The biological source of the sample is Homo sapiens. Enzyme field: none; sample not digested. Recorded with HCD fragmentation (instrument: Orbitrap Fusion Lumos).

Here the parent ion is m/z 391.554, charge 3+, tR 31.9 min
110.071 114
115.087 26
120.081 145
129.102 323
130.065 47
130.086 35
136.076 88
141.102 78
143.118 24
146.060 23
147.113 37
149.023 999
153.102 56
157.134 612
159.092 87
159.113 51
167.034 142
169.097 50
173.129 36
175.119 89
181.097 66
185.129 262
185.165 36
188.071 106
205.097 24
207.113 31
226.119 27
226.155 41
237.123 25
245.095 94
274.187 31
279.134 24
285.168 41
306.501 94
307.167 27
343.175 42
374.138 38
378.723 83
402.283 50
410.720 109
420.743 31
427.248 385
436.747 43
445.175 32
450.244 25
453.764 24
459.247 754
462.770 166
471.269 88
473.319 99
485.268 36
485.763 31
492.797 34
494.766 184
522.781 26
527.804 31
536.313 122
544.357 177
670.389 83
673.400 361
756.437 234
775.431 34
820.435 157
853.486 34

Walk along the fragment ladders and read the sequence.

The precursor sits at m/z 391.554 with charge 3+, so the neutral mass is 1171.640 Da.

y series read C-terminus first; origin at water plus a proton (19.018):
y1 175.119: +156.101 = R
y2 274.187: +99.068 = V
y3 402.283: +128.096 = K
y4 473.319: +71.036 = A
y5 544.357: +71.038 = A
y6 673.400: +129.043 = E
y7 820.435: +147.035 = M(+15.99)
Interval from the last y ion to the full peptide (MH+): 352.21 = a gap (residues unknown)

What the steps support is {352.21}M[Oxidation]EAAKVR; they leave the rest open.

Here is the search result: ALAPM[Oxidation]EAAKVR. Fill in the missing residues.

352.21: ALAP, 352.211 by calculation
The whole peptide comes to 1171.638 Da, against 1171.640 measured.

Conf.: secure, 99%
Fragment assignments: 459.247 is y8 2+ | 157.134 is a2 | 427.248 is y8-CH4SO 2+ | 673.400 is y6 | 185.129 is b2 | 756.437 is y7-CH4SO | 494.766 is y9 2+ | 544.357 is y5 | 462.770 is y9-CH4SO 2+ | 820.435 is y7 | 410.720 is y7 2+ | 473.319 is y4 | 306.501 is y8 3+ | 175.119 is y1 | 378.723 is y7-CH4SO 2+ | 402.283 is y3 | 374.138 is internal-PM[Oxidation]E | 853.486 is y8-CH4SO | 445.175 is internal-APM[Oxidation]E | 485.763 is y9-H2O 2+ | 274.187 is y2